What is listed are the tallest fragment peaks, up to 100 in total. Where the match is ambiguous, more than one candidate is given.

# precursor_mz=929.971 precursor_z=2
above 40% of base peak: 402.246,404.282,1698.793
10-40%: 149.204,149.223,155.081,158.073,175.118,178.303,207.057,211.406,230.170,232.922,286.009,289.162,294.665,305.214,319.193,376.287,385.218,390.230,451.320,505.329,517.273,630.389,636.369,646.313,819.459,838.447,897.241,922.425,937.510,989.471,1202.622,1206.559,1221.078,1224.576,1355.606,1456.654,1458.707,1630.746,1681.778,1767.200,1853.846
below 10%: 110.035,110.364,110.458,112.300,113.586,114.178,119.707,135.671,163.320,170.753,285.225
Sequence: [TMTpro]-VTM[Oxidation]WVFEEDIGGR, very likely, 90%; or [TMTpro]-VTMW[Oxidation]VFEEDIGGR, long shot, 5%
Same sequence; the site is what is uncertain.
Elemental formula: C77[13C]7H128N18[15N]2O25S
Matched intensity: 40%
Bond coverage: 9 of 12
Species: Mus musculus
Peak labels under the best match:
m/z 175.118: y1
m/z 289.162: y3
m/z 305.214: intact tag
m/z 376.287: a1
m/z 385.218: y4-NH3
m/z 402.246: y4
m/z 404.282: b1
m/z 505.329: b2
m/z 517.273: y5
m/z 646.313: y6
m/z 838.447: b4
m/z 922.425: y8
m/z 937.510: b5

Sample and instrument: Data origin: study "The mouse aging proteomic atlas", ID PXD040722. Sampled organism(s): Mus musculus. Tissue pulverised in liquid nitrogen; whole-tissue lysate in Laemmli buffer or low-soluble fraction after SDS/water washes; S-Trap trypsin digestion, TMT16plex labelling, high-pH RP fractionation; nano-LC C18 on Orbitrap Fusion Lumos, positive DDA. Recorded for this sample: strain: C57BL/6J; genotype: wild type; mixed in run: ages 6, 15, 24 and 30 months. enzyme=trypsin. The mass spectrometer used for acquisition was Orbitrap Fusion Lumos.